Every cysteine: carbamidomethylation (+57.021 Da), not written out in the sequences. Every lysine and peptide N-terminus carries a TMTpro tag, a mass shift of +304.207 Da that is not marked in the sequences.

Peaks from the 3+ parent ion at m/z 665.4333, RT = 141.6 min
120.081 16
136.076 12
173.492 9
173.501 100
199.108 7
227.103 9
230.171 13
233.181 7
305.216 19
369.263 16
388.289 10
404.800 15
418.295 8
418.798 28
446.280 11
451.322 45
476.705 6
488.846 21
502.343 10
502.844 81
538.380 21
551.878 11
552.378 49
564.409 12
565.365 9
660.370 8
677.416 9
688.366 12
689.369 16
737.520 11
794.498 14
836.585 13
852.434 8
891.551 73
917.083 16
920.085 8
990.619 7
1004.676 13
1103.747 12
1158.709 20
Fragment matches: 451.322 is y_1+ +K | 564.409 is y_2+ +L | 794.498 is y_4+ +ET | 891.551 is y_5+ +P | 446.280 is y_5++ | 990.619 is y_6+ +V | 1158.709 is y_8+ +PA | 737.520 is b_1+ +K | 369.263 is b_1++ | 836.585 is b_2+ +V | 418.798 is b_2++ | 1004.676 is b_4+ +PA | 502.844 is b_4++ | 1103.747 is b_5+ +V | 552.378 is b_5++ | 199.108 is internal PE-CO | 227.103 is internal PE | 305.216 is whole tag
Best candidate: KVPAVPETLK
Confidence: 0.99
Modifications: only the fixed ones; Error: +1.2 ppm; Backbone bonds with an ion: 7 of 9; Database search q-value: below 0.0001; Source protein: Large ribosomal subunit protein uL30 (Rpl7, P14148); Protein positions: 32-41; Organism: Mus musculus; Residues the ladder does not order: P3-A4, E7-T8

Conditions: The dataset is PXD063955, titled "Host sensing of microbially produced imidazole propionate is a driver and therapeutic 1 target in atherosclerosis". The origin of the sample is Mus musculus. Digestion: trypsin. The mass spectrometer used was Orbitrap Fusion, with HCD as the fragmentation method.